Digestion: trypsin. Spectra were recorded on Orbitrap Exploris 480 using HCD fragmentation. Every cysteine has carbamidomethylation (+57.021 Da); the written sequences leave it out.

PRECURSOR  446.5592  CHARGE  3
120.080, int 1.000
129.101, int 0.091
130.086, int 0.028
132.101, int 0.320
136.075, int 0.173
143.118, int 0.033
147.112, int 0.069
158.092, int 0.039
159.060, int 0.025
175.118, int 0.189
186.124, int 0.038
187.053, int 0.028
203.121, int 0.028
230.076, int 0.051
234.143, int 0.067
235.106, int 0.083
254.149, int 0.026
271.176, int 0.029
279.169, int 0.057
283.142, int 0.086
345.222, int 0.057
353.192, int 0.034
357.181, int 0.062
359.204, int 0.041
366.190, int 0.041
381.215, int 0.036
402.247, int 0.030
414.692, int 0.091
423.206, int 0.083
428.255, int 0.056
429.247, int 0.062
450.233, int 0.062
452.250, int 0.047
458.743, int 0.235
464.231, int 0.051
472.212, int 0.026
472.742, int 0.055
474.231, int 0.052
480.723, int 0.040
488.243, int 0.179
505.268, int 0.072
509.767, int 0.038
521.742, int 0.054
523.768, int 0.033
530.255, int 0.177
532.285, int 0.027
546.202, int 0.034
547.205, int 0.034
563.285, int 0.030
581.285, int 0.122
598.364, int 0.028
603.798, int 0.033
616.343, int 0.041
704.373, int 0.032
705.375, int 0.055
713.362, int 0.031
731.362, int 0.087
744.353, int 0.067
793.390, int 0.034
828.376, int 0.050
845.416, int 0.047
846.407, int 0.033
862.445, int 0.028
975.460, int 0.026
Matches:
  RTTEKDNVDFI | 0.99
Precursor mass error: -4.9 ppm
Matched intensity: 51%
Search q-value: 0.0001
Measured neutral mass: 1336.656 Da
Stretches of unproven order: R1-T3
Matched peaks:
mz,ion
120.080,imm F
132.101,y1
230.076,internal-DN
279.169,y2
357.181,b6-18^2
359.204,b3
366.190,b6^2
414.692,b7-17^2
423.206,b7^2
464.231,b8-17^2
472.742,b8^2
488.243,b4
521.742,b9-17^2
530.255,b9^2
603.798,b10^2
616.343,b5
713.362,b6-18
731.362,b6
828.376,b7-17
845.416,b7